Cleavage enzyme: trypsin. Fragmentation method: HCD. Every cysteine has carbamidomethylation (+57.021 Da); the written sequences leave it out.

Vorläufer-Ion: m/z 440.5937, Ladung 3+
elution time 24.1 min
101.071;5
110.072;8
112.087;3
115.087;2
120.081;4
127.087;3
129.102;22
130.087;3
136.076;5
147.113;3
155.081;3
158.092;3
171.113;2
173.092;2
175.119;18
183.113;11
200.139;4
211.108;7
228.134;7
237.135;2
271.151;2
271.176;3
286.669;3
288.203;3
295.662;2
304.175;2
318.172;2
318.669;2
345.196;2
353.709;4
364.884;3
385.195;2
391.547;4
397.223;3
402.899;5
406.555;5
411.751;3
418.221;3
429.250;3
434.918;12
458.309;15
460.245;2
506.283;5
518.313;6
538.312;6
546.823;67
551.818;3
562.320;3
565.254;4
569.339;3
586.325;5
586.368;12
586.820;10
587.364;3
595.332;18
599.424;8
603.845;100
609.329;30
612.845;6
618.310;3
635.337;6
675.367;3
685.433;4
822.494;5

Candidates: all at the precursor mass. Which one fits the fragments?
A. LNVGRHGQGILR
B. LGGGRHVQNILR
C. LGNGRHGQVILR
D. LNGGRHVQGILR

D, that is, LNGGRHVQGILR.

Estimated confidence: 99%
Fragment assignments:
mz,ion
101.07,imm Q
110.07,imm H
112.09,imm R-NH3
158.09,y(1)-NH3
171.11,internal GI
175.12,y(1)
200.14,a(2)
211.11,b(2)-NH3
228.13,b(2)
237.14,internal HV
271.15,internal GGR
271.18,y(2)-NH3
288.20,y(2)
318.17,b(6) 2+
364.88,y(10) 3+
385.20,internal NGGR
402.90,y(11) 3+
411.75,y(7) 2+
434.92,p-NH3 3+
458.31,y(4)
460.25,b(9) 2+
518.31,y(9) 2+
538.31,y(10)-NH3 2+
546.82,y(10) 2+
569.34,y(5)-NH3
586.37,y(5)
595.33,y(11)-NH3 2+
603.85,y(11) 2+
618.31,b(6)-NH3
635.34,b(6)
685.43,y(6)
822.49,y(7)